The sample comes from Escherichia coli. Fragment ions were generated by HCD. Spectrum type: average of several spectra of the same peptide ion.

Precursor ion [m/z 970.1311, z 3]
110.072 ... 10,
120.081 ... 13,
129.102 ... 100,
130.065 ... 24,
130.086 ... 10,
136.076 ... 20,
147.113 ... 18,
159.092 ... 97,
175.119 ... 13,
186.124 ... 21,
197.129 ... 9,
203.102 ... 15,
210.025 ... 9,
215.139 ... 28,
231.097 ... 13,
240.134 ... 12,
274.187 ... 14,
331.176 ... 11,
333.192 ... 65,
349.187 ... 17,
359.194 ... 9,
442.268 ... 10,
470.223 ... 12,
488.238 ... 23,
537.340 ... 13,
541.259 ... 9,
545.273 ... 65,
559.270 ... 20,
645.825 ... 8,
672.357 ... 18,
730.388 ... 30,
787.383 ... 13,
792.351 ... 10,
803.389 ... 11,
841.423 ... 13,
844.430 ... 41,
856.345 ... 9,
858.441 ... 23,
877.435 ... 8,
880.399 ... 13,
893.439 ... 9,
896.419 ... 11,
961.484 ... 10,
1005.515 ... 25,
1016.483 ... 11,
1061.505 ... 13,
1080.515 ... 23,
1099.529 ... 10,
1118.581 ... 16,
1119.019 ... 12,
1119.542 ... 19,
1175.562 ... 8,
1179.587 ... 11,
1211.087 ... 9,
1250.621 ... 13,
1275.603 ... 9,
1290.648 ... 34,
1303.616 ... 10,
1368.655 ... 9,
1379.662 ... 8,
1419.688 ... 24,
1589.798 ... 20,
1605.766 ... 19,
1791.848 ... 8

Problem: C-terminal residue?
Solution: K = lysine.

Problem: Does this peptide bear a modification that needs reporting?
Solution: Negative.

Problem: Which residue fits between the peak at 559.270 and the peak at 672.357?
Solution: Taking the difference yields 113.087, in agreement with leucine or isoleucine (L/I), residue mass 113.084.

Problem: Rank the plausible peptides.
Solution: TEKEAIDAGTTWWEGDLFQGKPDWK
Chance of being right: 99%

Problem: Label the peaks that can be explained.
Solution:
129.102	y(1)-H2O+
159.092	immonium W
545.273	y(4)+
333.192	y(2)+
1290.648	y(11)+
730.388	y(6)+
1005.515	y(8)+
1419.688	y(12)+
488.238	b(4)+
186.124	int(GK)
559.270	b(5)+
1605.766	y(13)+
672.357	b(6)+
147.113	y(1)+
203.102	a(2)+
120.081	immonium F
231.097	b(2)+
1061.505	y(18)++
787.383	b(7)+
1119.019	y(19)++
470.223	b(4)-H2O+
1016.483	b(10)+
803.389	y(13)++
896.419	y(14)++
442.268	int(KEAI)
1303.616	b(12)+
1099.529	b(11)-H2O+
130.086	y(1)-NH3+
1211.087	y(21)++
893.439	y(23)+++
359.194	b(3)+
541.259	b(5)-H2O+
1275.603	y(22)++
1175.562	y(20)++
645.825	y(11)++
1791.848	y(14)+